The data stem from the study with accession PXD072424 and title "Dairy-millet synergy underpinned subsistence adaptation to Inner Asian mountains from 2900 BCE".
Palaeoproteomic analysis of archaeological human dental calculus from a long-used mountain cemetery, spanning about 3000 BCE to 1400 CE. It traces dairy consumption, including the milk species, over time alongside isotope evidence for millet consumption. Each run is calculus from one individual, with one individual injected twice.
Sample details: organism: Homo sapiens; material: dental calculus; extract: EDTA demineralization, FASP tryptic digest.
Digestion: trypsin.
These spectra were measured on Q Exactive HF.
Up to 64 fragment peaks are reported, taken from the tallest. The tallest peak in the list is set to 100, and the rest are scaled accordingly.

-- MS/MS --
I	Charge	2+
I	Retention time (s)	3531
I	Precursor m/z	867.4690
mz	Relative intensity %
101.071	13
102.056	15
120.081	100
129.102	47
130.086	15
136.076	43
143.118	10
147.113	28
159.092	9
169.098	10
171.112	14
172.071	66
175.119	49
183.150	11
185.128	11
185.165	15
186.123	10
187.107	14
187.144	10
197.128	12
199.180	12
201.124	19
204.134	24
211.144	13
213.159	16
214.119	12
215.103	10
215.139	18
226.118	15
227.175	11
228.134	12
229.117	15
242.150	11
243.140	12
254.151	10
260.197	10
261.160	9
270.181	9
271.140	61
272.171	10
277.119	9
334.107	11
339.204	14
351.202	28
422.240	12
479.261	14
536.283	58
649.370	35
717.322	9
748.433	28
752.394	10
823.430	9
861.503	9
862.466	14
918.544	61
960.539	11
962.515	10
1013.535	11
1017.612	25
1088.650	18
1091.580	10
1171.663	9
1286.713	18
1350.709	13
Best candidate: GNVIDM[+15.9949]AVGVIIGGAFGK
Estimated confidence: confident, 98%
Modifications: oxidation on M6; Formula: C77H128N20O23S; Mass error: +3.0 ppm; Bond coverage: 13 of 17; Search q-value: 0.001; Observed mass: 1732.923 Da; Stretches of unproven order: G1-N2, D5-M6, G9-I11
Fragment assignments:
immonium F: 120.081
y(1)-H2O: 129.102
y(1)-NH3: 130.086
int(AV-CO): 143.118
y(1): 147.113
int(AV): 171.112
b(2): 172.071
int(VI-CO): 185.165
y(2)-H2O: 186.123
y(2)-NH3: 187.107
int(II-CO): 199.180
int(ID-CO): 201.124
y(2): 204.134
int(VI): 213.159
int(NV): 214.119
int(II): 227.175
int(AVG): 228.134
int(ID): 229.117
int(GVI): 270.181
b(3): 271.140
int(DM[+15.9949]A): 334.107
y(3): 351.202
y(4): 422.240
y(5): 479.261
y(6): 536.283
y(7): 649.370
b(7): 717.322
b(8)-CH4SO: 752.394
y(10): 918.544
y(11): 1017.612
y(12): 1088.650
y(14)-CH4SO: 1286.713
y(14): 1350.709